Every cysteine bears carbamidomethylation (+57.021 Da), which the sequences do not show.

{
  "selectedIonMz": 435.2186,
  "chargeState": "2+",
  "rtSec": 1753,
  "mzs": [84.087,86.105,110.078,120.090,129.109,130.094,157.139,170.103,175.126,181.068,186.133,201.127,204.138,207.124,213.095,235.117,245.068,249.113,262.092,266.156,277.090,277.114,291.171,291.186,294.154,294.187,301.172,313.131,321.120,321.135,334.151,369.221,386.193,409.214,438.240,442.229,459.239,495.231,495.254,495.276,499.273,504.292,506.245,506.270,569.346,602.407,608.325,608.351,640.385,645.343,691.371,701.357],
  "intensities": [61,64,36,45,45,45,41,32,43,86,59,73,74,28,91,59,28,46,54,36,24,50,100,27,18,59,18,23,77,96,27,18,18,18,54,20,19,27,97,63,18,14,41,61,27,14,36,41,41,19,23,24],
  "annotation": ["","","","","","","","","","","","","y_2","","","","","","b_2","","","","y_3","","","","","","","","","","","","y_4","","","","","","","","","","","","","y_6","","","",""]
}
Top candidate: NM[Oxidation]LGFSGK, probability 0.99
Mods: oxidation on M2
Formula: C37H60N10O12S
Calculated monoisotopic mass: 868.4113 Da
Intensity explained: 14%
Bond coverage: 4 of 7
Protein match: Purine nucleoside phosphorylase DeoD-type (deoD, P56463)
Taxon: Helicobacter pylori
Neutral mass: 868.423 Da

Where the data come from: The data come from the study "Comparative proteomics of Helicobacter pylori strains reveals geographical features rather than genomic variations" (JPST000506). Recorded for this sample: organism: Helicobacter pylori. The protease used was trypsin.